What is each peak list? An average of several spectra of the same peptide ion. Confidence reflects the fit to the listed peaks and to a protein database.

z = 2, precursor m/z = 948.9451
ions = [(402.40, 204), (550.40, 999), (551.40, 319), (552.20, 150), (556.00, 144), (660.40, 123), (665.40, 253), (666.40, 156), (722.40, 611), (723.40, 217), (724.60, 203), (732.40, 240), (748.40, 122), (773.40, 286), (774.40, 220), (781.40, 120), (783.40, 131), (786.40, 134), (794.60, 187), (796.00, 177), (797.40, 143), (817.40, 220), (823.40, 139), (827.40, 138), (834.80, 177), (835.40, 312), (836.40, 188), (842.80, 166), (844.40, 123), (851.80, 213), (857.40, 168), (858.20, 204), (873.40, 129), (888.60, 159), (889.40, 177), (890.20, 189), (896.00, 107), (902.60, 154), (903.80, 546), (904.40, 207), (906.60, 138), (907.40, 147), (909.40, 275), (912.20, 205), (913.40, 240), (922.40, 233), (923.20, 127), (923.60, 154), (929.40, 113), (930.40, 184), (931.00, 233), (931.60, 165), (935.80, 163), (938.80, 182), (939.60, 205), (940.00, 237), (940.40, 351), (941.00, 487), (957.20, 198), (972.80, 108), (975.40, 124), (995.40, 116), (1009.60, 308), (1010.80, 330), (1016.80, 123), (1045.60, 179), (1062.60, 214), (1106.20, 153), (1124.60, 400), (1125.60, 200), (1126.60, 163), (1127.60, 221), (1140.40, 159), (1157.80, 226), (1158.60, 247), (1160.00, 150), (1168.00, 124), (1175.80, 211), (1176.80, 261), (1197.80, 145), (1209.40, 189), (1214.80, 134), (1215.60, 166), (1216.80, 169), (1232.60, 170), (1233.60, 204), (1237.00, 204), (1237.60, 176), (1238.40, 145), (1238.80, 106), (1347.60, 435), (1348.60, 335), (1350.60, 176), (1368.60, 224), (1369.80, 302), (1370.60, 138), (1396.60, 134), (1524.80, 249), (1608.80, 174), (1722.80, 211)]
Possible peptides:
1. VLC[Carbamidomethyl]GVMLDSSLGDPYDR, 0.99
Mods: carbamidomethylation on C3; Calculated monoisotopic mass: 1895.8757 Da; Cleavages seen: 11 of 16
Annotation: y4 = 550.40, y5 +D = 665.40, y6 +G = 722.40, y7 +L = 835.40, y8 +S = 922.40, y9 +S = 1009.60, y10 +D = 1124.60, y11 +L = 1237.60, y12 +M = 1368.60, y14 +GV = 1524.80, b6 = 660.40, b7 +L = 773.40, b8 +D = 888.60, b9 +S = 975.40, b10 +S = 1062.60, b11 +L = 1175.80, b12 +G = 1232.60, b13 +D = 1347.60, b16 +PYD = 1722.80, a4 = 402.40, precursor-H2O++ = 940.40, y4 13C = 551.40, y6 13C = 723.40, y7 13C = 836.40, y10 13C = 1125.60, y11 13C = 1238.40, b13 13C = 1348.60

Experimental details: Taxon: Danio rerio. The data were collected using CID fragmentation. The fragment scans are low resolution (about ±0.5 m/z).